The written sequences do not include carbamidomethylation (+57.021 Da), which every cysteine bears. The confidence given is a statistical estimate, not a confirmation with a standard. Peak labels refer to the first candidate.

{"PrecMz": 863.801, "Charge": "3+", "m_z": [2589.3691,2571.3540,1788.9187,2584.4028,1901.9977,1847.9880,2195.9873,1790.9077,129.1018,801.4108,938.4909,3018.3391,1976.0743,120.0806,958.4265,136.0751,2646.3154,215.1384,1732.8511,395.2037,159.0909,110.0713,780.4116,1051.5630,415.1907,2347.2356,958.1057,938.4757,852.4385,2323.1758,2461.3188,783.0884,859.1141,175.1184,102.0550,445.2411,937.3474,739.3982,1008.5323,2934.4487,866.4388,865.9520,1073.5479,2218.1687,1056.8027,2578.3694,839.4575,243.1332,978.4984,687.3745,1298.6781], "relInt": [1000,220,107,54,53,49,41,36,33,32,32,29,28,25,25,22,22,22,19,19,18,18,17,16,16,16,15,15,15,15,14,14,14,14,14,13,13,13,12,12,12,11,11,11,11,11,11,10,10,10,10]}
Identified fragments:
102.0550: a1
110.0713: immonium H
175.1184: y1
215.1384: a2
243.1332: b2
687.3745: y6
739.3982: y13++
783.0884: y20+++
801.4108: y7
852.4385: b7-H2O
938.4757: y8
1051.5630: y9
1847.9880: y16
1976.0743: y17
2218.1687: y19
2347.2356: y20
2589.3691: parent
Shortlist:
1) EIEELKQELILAEIHNGVEQVR - 90%
Modifications: none | Formula: C113H189N31O38 | Monoisotopic mass: 2588.3810 Da | Intensity explained: 57% | Protein match: Aminoacyl tRNA synthase complex-interacting multifunctional protein 1 (Aimp1, P31230) | Position in protein: 58-79 | Observed mass: 2588.381 Da | Residues whose order the peaks leave open: E1-I2, E4-L5, Q7-L9, I10-E13, G17-V21

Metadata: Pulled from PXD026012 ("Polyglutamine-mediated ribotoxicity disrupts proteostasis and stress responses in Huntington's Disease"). The study's record names Homo sapiens and Mus musculus. The sample: method: HCD, Orbitrap MS/MS peak list (MaxQuant). enzyme=trypsin. Processing: isotope clusters collapsed and converted to charge 1; other peaks left as measured.